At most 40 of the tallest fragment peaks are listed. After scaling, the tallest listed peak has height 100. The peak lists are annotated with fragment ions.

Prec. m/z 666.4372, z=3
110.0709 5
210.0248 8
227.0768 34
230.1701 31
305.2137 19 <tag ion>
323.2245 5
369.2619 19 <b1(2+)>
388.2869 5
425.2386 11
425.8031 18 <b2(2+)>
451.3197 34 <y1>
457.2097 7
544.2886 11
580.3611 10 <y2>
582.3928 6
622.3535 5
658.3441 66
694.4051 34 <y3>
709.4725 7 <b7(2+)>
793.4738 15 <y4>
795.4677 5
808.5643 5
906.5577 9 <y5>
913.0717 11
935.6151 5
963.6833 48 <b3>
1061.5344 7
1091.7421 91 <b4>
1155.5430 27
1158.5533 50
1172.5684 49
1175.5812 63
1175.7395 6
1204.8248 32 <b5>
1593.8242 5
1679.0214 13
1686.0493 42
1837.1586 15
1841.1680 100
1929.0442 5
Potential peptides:
* [+304.2071]-K[+304.2071]LLQLVNEK[+304.2071] (99%)
Modified residues: a TMTpro tag on the N-terminus, a TMTpro tag on K1 and a TMTpro tag on K9 | Precursor error: +1.6 ppm | Matched intensity: 36% | Bond coverage: 8 of 8 | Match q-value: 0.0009 | Precursor neutral mass: 1996.290 Da

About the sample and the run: Digest: trypsin. Instrument = Orbitrap Exploris 480. The software merged each recognised isotope cluster into one peak at charge 1.